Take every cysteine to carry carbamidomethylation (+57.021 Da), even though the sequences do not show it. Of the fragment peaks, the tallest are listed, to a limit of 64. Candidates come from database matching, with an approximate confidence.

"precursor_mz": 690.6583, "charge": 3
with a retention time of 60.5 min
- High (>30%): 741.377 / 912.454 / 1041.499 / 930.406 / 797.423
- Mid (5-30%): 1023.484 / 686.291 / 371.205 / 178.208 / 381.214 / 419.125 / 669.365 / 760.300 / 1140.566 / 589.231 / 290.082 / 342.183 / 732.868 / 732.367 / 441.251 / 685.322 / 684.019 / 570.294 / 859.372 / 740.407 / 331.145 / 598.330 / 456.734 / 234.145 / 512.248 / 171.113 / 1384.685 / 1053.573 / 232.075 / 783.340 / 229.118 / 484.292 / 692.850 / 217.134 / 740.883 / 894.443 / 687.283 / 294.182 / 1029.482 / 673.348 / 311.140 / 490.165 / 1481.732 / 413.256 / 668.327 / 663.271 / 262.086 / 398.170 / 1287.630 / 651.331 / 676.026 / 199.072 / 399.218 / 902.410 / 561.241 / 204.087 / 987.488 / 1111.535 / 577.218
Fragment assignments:
234.145	y2 +SK
371.205	y3 +H
484.292	y4 +L
598.330	y5 +N
669.365	y6 +A
740.407	y7 +A
797.423	y8 +G
399.218	y8++
912.454	y9 +N[+0.9840]
456.734	y9++
1041.499	y10 +E
1140.566	y11 +V
1287.630	y12 +F
1384.685	y13 +P
692.850	y13++
1481.732	y14 +P
741.377	y14++
171.113	b2 +VA
331.145	b3 +C
589.231	b5 +EE
686.291	b6 +P
783.340	b7 +P
930.406	b8 +F
1029.482	b9 +V
894.443	y9-H2O
1023.484	y10-H2O
512.248	y10-H2O++
732.367	y14-H2O++
732.868	y14-NH3++
902.410	a8
229.118	internal VE
232.075	internal AC
262.086	internal CE-CO
290.082	internal CE
342.183	internal PPF
419.125	internal CEE
441.251	internal PPFV
490.165	internal ACEE
570.294	internal PPFVE
685.322	internal PPFVEN[+0.9840]
Best hit: VACEEPPFVEN[+0.9840]GAANLHSK
Probability correct: 0.99
Molecular formula: C89H136N24O31S; Monoisotopic mass: 2068.9524 Da; Precursor error: +0.3 ppm; Share of listed intensity explained: 78%; Bond coverage: 15 of 18; Species: Macaca mulatta; Residues the ladder does not order: V1-A2, S18-K19

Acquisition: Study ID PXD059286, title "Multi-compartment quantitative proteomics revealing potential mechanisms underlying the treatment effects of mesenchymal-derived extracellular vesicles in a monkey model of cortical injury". Species sampled: Macaca mulatta. Conditions of this sample: material: depleted plasma; health: cortical injury of primary motor cortex; time: 14 days after injury (before second infusion). Protease: trypsin. MS2 spectra: HCD, acquired on Orbitrap Fusion Lumos.